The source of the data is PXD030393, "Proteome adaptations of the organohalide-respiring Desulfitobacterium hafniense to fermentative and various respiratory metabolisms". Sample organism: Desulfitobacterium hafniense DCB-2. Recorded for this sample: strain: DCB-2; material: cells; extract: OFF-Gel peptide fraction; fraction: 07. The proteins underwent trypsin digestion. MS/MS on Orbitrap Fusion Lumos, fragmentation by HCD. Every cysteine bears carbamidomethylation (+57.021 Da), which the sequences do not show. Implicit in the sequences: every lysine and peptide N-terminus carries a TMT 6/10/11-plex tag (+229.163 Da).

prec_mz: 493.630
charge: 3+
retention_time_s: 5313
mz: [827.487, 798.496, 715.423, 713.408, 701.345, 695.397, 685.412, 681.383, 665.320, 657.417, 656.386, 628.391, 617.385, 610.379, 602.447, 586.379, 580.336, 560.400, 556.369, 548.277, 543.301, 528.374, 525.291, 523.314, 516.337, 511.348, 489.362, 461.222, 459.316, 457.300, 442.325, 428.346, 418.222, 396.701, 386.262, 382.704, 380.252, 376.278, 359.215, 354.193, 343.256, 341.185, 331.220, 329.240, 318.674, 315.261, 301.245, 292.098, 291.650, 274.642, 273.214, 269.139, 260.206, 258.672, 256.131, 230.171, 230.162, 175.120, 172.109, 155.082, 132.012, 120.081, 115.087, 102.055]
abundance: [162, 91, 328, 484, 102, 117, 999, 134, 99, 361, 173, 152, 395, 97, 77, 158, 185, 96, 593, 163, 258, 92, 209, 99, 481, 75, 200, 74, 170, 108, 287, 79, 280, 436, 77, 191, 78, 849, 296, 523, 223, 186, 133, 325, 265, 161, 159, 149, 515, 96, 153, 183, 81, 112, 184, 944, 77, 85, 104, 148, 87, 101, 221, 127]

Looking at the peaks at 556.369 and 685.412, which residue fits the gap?
They sit 129.043 apart, and that matches glutamate (E) (residue mass 129.043).

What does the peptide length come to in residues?
Length: 9 residues.

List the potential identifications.
VLNELTGM(ox)K 99%

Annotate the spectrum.
376.28 (y(1) +K), 523.31 (y(2) +M(ox)), 580.34 (y(3) +G), 681.38 (y(4) +T), 329.24 (b(1) +V), 442.33 (b(2) +L), 556.37 (b(3) +N), 685.41 (b(4) +E), 798.50 (b(5) +L), 459.32 (y(2)-CH4SO), 516.34 (y(3)-CH4SO), 617.39 (y(4)-CH4SO), 301.25 (a(1)), 528.37 (a(3)), 657.42 (a(4)), 102.06 (imm E), 230.17 (intact tag)